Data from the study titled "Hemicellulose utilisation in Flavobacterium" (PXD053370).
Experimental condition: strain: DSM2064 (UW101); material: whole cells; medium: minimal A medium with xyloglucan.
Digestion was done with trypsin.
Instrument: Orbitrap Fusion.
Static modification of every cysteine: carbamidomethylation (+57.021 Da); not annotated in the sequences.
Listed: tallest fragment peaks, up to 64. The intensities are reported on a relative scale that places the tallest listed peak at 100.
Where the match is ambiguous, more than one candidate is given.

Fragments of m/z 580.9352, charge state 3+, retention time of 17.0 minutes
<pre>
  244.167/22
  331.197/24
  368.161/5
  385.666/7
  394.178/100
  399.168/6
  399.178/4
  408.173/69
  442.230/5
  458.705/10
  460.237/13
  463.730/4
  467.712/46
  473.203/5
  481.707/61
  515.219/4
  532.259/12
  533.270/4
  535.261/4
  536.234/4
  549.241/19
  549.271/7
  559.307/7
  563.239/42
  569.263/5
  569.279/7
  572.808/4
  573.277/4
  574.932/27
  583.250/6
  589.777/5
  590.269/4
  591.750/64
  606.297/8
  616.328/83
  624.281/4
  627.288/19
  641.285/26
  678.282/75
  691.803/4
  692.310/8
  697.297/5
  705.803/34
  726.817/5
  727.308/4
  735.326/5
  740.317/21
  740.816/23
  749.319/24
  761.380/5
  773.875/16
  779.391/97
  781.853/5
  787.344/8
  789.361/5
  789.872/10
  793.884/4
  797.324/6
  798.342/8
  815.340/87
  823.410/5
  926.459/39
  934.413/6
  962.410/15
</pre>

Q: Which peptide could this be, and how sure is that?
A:
1. YNREDHFYGVESPK: 0.99

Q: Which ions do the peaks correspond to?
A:
y2: 244.167
y3: 331.197
int FYG: 368.161
b6-H2O 2+: 399.168
b6 2+: 408.173
y4-H2O: 442.230
y4: 460.237
y8 2+: 463.730
b7 2+: 481.707
int NRED: 515.219
y9 2+: 532.259
y5: 559.307
b8 2+: 563.239
precursor-H2O 3+: 574.932
y10 2+: 589.777
b9 2+: 591.750
y6: 616.328
b10 2+: 641.285
b5: 678.282
b11-NH3 2+: 697.297
b11 2+: 705.803
b12-H2O 2+: 740.317
b12-H2O 2+ M+1: 740.816
b12 2+: 749.319
y7-H2O: 761.380
y7: 779.391
a6: 787.344
y13 2+: 789.361
b6-H2O: 797.324
b6: 815.340
y8: 926.459
a7: 934.413
b7: 962.410